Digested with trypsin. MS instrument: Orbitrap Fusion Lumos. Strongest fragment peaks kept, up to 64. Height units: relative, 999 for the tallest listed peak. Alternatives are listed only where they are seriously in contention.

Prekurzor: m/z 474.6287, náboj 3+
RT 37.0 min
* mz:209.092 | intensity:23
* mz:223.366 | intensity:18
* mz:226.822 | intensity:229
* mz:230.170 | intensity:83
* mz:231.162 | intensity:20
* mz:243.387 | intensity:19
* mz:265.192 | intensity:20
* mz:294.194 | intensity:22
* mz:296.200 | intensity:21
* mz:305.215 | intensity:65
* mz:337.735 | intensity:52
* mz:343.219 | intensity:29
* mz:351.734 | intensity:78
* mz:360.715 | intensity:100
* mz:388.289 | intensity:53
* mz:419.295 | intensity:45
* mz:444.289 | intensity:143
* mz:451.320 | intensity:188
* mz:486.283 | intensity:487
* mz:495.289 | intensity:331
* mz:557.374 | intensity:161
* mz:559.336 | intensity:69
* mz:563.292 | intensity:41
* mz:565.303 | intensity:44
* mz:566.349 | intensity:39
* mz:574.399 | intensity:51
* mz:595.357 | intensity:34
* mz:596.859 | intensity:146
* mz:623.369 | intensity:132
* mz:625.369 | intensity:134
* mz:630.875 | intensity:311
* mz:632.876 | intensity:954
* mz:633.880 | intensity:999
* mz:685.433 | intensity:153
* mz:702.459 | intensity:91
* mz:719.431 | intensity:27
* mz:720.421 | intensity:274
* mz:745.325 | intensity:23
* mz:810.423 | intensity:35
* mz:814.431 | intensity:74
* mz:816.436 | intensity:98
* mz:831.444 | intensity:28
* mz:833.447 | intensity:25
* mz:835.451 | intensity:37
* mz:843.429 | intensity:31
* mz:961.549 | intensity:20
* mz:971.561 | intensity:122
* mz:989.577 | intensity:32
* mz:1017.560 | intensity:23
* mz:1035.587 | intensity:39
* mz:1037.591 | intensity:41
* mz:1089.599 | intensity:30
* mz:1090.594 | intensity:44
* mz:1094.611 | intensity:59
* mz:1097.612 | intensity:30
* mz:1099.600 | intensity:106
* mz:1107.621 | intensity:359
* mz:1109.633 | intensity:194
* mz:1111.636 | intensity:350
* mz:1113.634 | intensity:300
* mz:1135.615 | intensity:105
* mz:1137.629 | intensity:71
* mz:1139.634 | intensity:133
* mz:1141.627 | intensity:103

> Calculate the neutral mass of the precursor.
Neutral mass = 3 × (m/z − 1.00728) = 1420.864 Da.

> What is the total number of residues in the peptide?
7 residues in total.

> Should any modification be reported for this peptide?
Yes. Reportable: a TMTpro tag on the N-terminus and a TMTpro tag on K7.

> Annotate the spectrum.
231.162 (b1++), 305.215 (tag ion), 343.219 (b3-NH3++), 351.734 (b3++), 360.715 (y4++), 451.320 (y1), 486.283 (b6++), 557.374 (b2-NH3), 566.349 (y2), 574.399 (b2), 623.369 (y3), 685.433 (b3-NH3), 702.459 (b3), 720.421 (y4), 971.561 (b6)

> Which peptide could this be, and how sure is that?
(tmtpro)-RIQPGDK(tmtpro)
Posterior probability: 99%